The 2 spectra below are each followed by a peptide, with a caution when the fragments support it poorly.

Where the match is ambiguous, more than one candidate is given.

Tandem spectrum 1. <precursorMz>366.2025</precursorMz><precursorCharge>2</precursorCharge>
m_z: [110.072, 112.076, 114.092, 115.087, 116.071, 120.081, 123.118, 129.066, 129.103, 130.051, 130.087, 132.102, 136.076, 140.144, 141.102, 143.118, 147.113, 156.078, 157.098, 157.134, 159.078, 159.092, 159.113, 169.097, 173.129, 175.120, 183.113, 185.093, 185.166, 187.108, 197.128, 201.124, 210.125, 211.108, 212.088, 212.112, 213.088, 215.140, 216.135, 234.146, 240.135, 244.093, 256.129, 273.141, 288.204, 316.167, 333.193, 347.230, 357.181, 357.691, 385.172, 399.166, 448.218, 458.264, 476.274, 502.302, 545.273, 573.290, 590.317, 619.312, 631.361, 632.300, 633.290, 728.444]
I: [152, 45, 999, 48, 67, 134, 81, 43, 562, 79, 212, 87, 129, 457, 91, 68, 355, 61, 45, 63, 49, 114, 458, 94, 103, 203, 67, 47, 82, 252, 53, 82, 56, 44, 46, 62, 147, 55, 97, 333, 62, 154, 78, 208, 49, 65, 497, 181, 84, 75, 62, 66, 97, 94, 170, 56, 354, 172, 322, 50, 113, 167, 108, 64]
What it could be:
  SPAESIK | 0.80
Annotation: y1 (147.113), y3 (347.230), y4 (476.274), b2 (185.093), b3 (256.129), b4 (385.172), y1-H2O (129.103), y1-NH3 (130.087), y4-H2O (458.264), a2 (157.098), a4 (357.181), prec-NH3++ (357.691)

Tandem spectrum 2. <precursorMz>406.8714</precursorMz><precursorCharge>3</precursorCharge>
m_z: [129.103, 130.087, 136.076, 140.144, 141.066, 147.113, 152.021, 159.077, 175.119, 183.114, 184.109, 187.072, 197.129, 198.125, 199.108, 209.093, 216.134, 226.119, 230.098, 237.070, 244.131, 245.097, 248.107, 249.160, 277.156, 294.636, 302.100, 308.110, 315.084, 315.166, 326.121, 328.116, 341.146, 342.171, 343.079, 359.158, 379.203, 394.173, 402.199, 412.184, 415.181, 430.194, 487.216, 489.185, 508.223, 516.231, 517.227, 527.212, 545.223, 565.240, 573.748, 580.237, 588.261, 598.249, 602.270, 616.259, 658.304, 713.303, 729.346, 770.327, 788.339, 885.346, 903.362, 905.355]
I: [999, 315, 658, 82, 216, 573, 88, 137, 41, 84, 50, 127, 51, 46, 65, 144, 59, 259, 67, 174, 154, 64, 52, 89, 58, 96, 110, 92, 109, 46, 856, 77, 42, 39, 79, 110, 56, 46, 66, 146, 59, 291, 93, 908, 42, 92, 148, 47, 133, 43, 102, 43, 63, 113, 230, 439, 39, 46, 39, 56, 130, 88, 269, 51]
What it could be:
  GEKGDEGPMGLK with an M+1 precursor | 0.30
  ETQKDEAAQAK | 0.25
Another sequence also explains some of the peaks.
Annotation for the first candidate: y1 (147.113), b2 (187.072), b3 (315.166), b5 (487.216), b6 (616.259), b8 (770.327), y1-H2O (129.103), y1-NH3 (130.087), b6-H2O (598.249), a2 (159.077), a6 (588.261)

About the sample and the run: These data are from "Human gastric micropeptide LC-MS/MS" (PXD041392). Species: Homo sapiens. The proteins underwent trypsin digestion. The data come from Orbitrap Fusion Lumos.